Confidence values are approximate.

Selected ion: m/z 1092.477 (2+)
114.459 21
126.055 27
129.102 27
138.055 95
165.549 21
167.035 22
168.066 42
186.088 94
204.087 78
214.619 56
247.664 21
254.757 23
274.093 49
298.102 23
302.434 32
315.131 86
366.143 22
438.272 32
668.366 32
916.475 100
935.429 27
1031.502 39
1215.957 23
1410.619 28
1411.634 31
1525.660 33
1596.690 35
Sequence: GQELC(cam)ADYSEN(deam)TFTEYKK
Confidence in the match: 0.99
Lower-ranked matches: nothing close
Elemental formula: C94H138N22O36S; Calculated monoisotopic mass: 2182.9365 Da; Intensity explained: 53%; Cleavages seen: 9 of 17; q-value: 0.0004; Observed mass: 2182.939 Da; Residues the ladder does not order: G1-Q2, L4-C5, Y8-E10, T12-F13, T14-E15, Y16-K18
Assigned peaks: y_1-H2O = 129.102; b_2 = 186.088; b_3-NH3 = 298.102; b_3 = 315.131; y_3 = 438.272; y_5 = 668.366; y_7 = 916.475; y_15 2+ = 935.429; y_8 = 1031.502; y_11 = 1410.619; y_11 isotope = 1411.634; y_12 = 1525.660; y_13 = 1596.690

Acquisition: The specimen is from Homo sapiens. Conditions of this sample: material: synovial fluid; clinical group: knee osteoarthritis. Peptides were generated by digestion with trypsin. These are HCD spectra acquired on Q Exactive HF-X.